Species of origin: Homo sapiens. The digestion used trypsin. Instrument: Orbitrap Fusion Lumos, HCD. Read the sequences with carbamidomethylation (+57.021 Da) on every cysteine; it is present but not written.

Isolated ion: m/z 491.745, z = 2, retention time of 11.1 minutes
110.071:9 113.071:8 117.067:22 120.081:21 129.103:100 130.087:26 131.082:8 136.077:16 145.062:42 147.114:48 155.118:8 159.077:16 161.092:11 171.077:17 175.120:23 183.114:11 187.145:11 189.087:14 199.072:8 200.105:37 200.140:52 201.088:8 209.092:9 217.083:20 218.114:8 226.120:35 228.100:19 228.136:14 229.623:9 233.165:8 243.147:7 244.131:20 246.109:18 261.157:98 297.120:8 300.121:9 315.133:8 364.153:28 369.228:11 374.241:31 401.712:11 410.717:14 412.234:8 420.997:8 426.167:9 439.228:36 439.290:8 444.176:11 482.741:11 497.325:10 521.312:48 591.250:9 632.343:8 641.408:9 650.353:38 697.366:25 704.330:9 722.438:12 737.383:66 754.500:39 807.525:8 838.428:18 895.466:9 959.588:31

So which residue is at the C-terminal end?
Lysine (K)

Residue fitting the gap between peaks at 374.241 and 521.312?
Observed difference: 147.071. Matching residue: phenylalanine (F). Residue mass: 147.068.

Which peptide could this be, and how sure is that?
SGTSEFLNK (prob. 99%)

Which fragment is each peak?
117.067: a2
120.081: immonium F
129.103: y1-H2O
130.087: y1-NH3
131.082: int(GT-CO)
145.062: b2
147.114: y1
159.077: int(GT)
161.092: int(TS-CO)
171.077: int(TS-H2O)
189.087: int(TS)
199.072: int(SE-H2O)
200.140: int(LN-CO)
217.083: int(SE)
218.114: a3
228.100: b3-H2O
228.136: int(LN)
243.147: y2-H2O
244.131: y2-NH3
246.109: b3
261.157: y2
315.133: b4-H2O
364.153: int(SEF)
374.241: y3
410.717: y7-H2O++
439.228: y8-H2O++
444.176: b5-H2O
482.741: precursor-H2O++
521.312: y4
591.250: b6-H2O
632.343: y5-H2O
650.353: y5
704.330: b7-H2O
737.383: y6
838.428: y7
895.466: y8

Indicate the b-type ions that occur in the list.
b2 and b3.

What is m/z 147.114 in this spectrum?
m/z 147.114 is y1: the last residue (K), charge 1+.